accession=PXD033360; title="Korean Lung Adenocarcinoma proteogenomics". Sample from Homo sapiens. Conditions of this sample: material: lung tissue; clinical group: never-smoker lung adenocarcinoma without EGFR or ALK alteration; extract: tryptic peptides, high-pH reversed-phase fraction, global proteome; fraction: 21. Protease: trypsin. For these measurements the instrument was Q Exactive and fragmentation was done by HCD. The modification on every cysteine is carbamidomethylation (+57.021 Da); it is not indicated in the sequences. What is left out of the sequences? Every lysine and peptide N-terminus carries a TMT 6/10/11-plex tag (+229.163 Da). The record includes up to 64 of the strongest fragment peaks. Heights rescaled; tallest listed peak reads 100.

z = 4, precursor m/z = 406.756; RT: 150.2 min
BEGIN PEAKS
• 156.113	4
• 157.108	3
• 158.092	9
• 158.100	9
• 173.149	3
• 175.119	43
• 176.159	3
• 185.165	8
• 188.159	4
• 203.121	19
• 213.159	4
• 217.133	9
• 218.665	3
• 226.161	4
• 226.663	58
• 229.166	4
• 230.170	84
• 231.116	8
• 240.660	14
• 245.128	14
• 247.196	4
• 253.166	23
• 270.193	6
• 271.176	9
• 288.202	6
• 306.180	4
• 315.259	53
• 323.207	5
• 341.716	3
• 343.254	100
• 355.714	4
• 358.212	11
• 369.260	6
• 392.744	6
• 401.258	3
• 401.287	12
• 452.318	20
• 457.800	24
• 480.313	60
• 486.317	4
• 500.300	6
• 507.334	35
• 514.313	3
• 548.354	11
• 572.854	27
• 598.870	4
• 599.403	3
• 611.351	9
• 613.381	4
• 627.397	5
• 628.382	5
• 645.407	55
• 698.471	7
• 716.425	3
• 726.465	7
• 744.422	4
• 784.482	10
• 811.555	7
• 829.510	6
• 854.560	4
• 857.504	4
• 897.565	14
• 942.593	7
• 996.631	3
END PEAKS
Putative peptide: LHMVLRPFLLR
Confidence: almost certain
Molecular formula: C74[13C]4H131N20[15N]O14S | Monoisotopic mass: 1623.0010 Da | Matched intensity: 79% | Bonds covered: 10 of 10 | Protein: SWI/SNF-related matrix-associated actin-dependent regulator of chromatin subfamily A member 5 (SMARCA5, O60264) | Species: Homo sapiens | Precursor neutral mass: 1622.995 Da
Marked peaks: y1-H2O at 157.108, y1-NH3 at 158.092, y1 at 175.119, internal VL-CO at 185.165, internal MV-CO at 203.121, internal VL at 213.159, internal PF-CO at 217.133, whole tag at 230.170, internal MV at 231.116, b2^2 at 240.660, internal PF at 245.128, y2-H2O at 270.193, y2-NH3 at 271.176, y2 at 288.202, b3^2 at 306.180, a1 at 315.259, y5^2 at 323.207, b1 at 343.254, b4^2 at 355.714, internal PFL at 358.212, internal VLR at 369.260, y6-NH3^2 at 392.744, y6^2 at 401.258, y3 at 401.287, a2 at 452.318, y7^2 at 457.800, b2 at 480.313, internal MVLR at 500.300, y8^2 at 507.334, internal LRPF at 514.313, y4 at 548.354, y9^2 at 572.854, b3 at 611.351, y5-NH3 at 628.382, y5 at 645.407, y6-NH3 at 784.482, y7-NH3 at 897.565, y8-NH3 at 996.631